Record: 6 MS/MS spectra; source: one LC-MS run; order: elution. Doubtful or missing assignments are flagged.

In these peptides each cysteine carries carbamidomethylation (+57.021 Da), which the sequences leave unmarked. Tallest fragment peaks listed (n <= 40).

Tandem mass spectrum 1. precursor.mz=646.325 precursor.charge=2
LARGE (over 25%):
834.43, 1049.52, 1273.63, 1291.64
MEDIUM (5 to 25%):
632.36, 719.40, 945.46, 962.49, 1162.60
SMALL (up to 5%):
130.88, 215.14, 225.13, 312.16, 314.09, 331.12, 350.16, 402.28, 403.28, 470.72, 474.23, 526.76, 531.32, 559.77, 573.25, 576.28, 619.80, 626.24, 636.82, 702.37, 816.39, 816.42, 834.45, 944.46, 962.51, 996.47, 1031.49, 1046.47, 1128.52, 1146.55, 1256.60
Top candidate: ELSQDSTERVK 99%
Molecular formula: C52H90N16O22 | Protein match: Spermine synthase (SMS, Q3SZA5) | Residues: 98-108 | Observed mass: 1290.635 Da
Ion assignments: 402.28 [y3], 531.32 [y4], 632.36 [y5], 719.40 [y6], 834.43 [y7], 962.49 [y8], 1049.52 [y9], 1162.60 [y10], 573.25 [b5], 1046.47 [b9], 702.37 [y6-NH3], 816.42 [y7-H2O], 944.46 [y8-H2O], 945.46 [y8-NH3], 1031.49 [y9-H2O], 225.13 [b2-H2O], 1128.52 [b10-NH3], 215.14 [a2], 1291.64 [prec], 331.12 [int SQD], 474.23 [int STER]

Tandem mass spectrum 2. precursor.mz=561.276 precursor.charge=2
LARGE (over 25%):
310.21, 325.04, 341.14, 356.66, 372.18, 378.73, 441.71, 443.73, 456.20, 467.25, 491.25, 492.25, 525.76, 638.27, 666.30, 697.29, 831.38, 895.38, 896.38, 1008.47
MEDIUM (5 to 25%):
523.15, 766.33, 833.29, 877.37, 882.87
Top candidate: LIEQM[+15.9949]TENK 99%
Molecular formula: C46H80N12O18S | Protein match: RAD50-interacting protein 1 (RINT1, Q08DT8) | Residues: 77-85 | Observed mass: 1120.537 Da
Ion assignments: 491.25 [y4], 638.27 [y5], 766.33 [y6], 895.38 [y7], 1008.47 [y8], 372.18 [y3-H2O], 831.38 [y7-CH4SO], 877.37 [y7-H2O], 467.25 [b4-NH3]

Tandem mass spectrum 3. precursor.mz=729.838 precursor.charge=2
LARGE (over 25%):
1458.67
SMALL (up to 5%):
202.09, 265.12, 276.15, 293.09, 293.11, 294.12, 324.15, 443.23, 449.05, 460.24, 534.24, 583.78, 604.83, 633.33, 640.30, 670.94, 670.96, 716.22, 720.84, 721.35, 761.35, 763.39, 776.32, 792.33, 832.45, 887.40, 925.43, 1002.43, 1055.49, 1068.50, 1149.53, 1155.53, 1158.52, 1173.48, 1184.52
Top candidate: YEVFRTEEEEK 90%
Molecular formula: C64H95N15O24 | Protein match: Ubiquitin carboxyl-terminal hydrolase isozyme L3 (UCHL3, Q2TBG8) | Residues: 62-72 | Observed mass: 1457.661 Da
Ion assignments: 276.15 [y2], 534.24 [y4], 583.78 [y9 2+], 293.11 [b2], 925.43 [b7], 1149.53 [y9-NH3], 265.12 [a2], 720.84 [prec-H2O 2+], 1458.67 [prec]

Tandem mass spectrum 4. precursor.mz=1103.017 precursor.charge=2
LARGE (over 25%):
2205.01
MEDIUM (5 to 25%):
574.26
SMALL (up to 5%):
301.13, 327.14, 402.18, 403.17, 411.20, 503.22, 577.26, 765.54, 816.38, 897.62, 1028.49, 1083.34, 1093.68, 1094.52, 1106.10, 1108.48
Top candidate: YHTTAPQLDADGSYFLYSR 60%
Observed mass: 2204.019 Da
Ion assignments: 816.38 [y14 2+], 503.22 [b4], 574.26 [b5], 2205.01 [prec]

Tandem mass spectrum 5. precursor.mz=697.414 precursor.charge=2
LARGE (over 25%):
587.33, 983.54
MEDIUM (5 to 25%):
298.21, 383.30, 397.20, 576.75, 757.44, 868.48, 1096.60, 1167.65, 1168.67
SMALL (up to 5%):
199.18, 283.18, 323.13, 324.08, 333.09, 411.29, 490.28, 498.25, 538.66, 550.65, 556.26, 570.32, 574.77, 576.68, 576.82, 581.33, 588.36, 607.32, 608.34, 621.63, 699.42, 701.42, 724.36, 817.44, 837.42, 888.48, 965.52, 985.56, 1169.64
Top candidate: LIAIPEGIPIETK 90%
Molecular formula: C65H112N14O19 | Protein match: Leucine rich repeat and Ig domain containing 2 (LINGO2, A0AAA9SHP1) | Residues: 48-60 | Observed mass: 1392.813 Da
Ion assignments: 490.28 [y4], 587.33 [y5], 757.44 [y7], 983.54 [y9], 1167.65 [y11], 298.21 [b3], 411.29 [b4], 570.32 [y5-NH3], 868.48 [y8-H2O], 965.52 [y9-H2O], 383.30 [a4], 397.20 [int IPEG]

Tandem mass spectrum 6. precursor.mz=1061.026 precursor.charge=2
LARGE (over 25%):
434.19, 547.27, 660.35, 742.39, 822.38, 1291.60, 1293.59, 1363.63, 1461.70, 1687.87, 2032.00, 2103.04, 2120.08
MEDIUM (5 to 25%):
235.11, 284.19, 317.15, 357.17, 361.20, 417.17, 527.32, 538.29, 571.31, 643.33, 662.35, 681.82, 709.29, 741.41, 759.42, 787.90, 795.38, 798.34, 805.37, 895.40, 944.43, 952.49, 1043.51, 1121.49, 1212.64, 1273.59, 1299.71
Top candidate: YAVGSACIGGGQGIAVIIENTA 90%
Molecular formula: C91H149N25O31S | Protein match: 3-ketoacyl-CoA thiolase, mitochondrial (ACAA2, Q3T0R7) | Residues: 376-397 | Observed mass: 2120.037 Da
Ion assignments: 434.19 [y4], 547.27 [y5], 660.35 [y6], 759.42 [y7], 709.29 [b7], 822.38 [b8], 1121.49 [b12], 1291.60 [b14], 1461.70 [b16], 1687.87 [b18], 2032.00 [b21], 643.33 [y6-NH3], 741.41 [y7-H2O], 742.39 [y7-NH3], 1273.59 [b14-H2O], 284.19 [int IAV], 357.17 [int IEN]

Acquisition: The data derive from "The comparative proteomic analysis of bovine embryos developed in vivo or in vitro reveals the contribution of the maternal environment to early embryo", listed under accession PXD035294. Taxon: Bos taurus. Proteins were digested with trypsin. Analysis was carried out on timsTOF.